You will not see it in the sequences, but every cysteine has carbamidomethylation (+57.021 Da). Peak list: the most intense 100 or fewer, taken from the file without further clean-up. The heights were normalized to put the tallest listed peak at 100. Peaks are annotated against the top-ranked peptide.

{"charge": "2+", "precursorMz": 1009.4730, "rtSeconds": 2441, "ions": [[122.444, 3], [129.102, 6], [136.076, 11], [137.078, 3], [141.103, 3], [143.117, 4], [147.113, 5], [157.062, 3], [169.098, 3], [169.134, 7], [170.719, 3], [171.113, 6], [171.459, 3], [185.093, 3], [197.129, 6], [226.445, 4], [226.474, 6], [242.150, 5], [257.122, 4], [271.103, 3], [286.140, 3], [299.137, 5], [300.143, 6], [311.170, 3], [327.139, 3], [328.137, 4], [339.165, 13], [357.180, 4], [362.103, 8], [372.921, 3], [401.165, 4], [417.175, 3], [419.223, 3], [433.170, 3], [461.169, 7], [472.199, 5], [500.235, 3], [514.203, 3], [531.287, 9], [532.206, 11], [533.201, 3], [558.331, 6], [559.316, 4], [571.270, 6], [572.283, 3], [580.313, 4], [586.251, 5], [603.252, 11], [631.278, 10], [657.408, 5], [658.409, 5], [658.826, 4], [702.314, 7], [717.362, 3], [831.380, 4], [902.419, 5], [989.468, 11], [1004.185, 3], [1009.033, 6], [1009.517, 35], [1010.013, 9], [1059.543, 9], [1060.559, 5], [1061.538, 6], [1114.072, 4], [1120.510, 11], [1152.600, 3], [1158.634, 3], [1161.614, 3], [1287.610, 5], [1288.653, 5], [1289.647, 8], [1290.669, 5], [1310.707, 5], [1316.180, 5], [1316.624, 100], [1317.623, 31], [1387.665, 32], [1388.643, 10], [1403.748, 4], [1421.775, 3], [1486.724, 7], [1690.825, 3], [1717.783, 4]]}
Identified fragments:
ion	m/z
y4	531.287
y6	717.362
y7	831.380
y8	902.419
y9	989.468
y10	1120.510
y12	1316.624
y12^2	658.826
y13	1387.665
y14	1486.724
b2	171.113
b4	417.175
b5	532.206
b6	631.278
b7	702.314
b5-18	514.203
a2	143.117
internal-AP-28	141.103
internal-AP	169.098
internal-PV-28	169.134
internal-PV	197.129
internal-ANA	257.122
internal-DVA	286.140
internal-NLE-18	339.165
internal-NLE	357.180
internal-MDD	362.103
internal-DDVA	401.165
internal-VMDD	461.169
y12 13C	1317.623
Interpretation: AVMDDVAPVMSANADNLER (almost certain)
Modified residues: none | Chemical formula: C82H136N24O31S2 | Monoisotopic mass: 2016.9245 Da | Bond coverage: 11 of 18 | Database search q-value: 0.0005 | Measured neutral mass: 2016.931 Da

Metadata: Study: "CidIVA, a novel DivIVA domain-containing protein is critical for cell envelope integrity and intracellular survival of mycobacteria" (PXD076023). The sample: organism: Mycobacterium smegmatis; material: cell lysate immunoprecipitate; treatment: anti-FLAG pull-down; time: 12 h growth. Proteins were digested with trypsin. The instrument was orbitrap, and the fragmentation method was HCD.